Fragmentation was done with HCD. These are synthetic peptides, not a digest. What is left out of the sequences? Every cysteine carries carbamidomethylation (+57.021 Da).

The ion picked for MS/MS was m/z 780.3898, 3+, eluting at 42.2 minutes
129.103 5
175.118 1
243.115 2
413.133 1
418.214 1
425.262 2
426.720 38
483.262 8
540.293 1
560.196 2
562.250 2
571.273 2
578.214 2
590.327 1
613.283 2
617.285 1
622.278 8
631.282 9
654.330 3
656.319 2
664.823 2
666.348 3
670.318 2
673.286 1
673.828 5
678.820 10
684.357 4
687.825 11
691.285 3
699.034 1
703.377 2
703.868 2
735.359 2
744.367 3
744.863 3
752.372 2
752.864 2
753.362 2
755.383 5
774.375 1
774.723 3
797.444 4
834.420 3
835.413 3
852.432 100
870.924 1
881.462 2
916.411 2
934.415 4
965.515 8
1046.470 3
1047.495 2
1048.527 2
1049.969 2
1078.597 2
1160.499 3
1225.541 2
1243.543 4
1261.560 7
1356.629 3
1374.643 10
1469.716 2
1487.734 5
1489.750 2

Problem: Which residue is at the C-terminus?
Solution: R = arginine.

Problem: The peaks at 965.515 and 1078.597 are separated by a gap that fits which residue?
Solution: The gap amounts to 113.082; the matching residue is leucine or isoleucine (L/I) at residue mass 113.084.

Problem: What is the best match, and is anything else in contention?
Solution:
1) EDEGFIKDPETLLPTNDIHR (prob. 0.99)

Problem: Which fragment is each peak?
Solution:
  175.118 y1
  413.133 b4-H2O
  425.262 y3
  426.720 y7(2+)
  483.262 y8(2+)
  540.293 y4
  560.196 b5-H2O
  578.214 b5
  590.327 y10(2+)
  622.278 b11-H2O(2+)
  631.282 b11(2+)
  654.330 y5
  673.286 b6-H2O
  678.820 b12-H2O(2+)
  687.825 b12(2+)
  691.285 b6
  699.034 y18(3+)
  703.377 y12(2+)
  735.359 b13-H2O(2+)
  744.367 b13(2+)
  744.863 b13(2+) isotope
  752.372 y13-NH3(2+)
  755.383 y6
  774.723 p-NH3(3+)
  834.420 y7-H2O
  835.413 y7-NH3
  852.432 y7
  916.411 b8-H2O
  934.415 b8
  965.515 y8
  1078.597 y9
  1160.499 b10
  1243.543 b11-H2O
  1261.560 b11
  1356.629 b12-H2O
  1374.643 b12
  1469.716 b13-H2O
  1487.734 b13